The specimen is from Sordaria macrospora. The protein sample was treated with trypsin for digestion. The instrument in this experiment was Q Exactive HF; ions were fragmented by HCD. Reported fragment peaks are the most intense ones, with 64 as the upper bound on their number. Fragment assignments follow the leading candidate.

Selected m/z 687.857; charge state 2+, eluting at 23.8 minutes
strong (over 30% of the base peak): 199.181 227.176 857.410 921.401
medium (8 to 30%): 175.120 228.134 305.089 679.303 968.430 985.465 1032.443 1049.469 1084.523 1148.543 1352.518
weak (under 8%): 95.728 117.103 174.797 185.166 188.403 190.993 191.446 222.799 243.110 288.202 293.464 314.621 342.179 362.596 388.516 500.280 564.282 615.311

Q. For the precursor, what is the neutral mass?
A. That works out to 1373.699 Da: (m/z − 1.00728) × 2.

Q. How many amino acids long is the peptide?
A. 11 residues long.

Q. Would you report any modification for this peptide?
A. Yes, oxidation on M9.

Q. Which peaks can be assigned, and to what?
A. 175.120 y1 +R, 288.202 y2 +I, 564.282 y4 +EM[Oxidation], 679.303 y5 +D, 921.401 y7 +NQ, 1049.469 y8 +Q, 1148.543 y9 +V, 227.176 b2 +LL, 500.280 y4-CH4SO, 615.311 y5-CH4SO, 857.410 y7-CH4SO, 985.465 y8-CH4SO, 1032.443 y8-NH3, 199.181 a2, 228.134 internal VQ, 243.110 internal QN, 342.179 internal VQN

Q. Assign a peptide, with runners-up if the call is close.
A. LLVQNQDEM[Oxidation]IR
Estimated confidence: confident
Lower-ranked matches: n/a

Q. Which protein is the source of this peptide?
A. ADP/ATP translocase (SMACR_08176, A0A8S8ZKH8), residues 39 to 49.

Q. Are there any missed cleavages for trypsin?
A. None were missed.

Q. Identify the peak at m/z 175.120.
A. The ion y1 accounts for m/z 175.120: the last residue (R), charge 1+.

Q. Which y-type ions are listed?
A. y1, y2, y4, y5, y7, y8 and y9.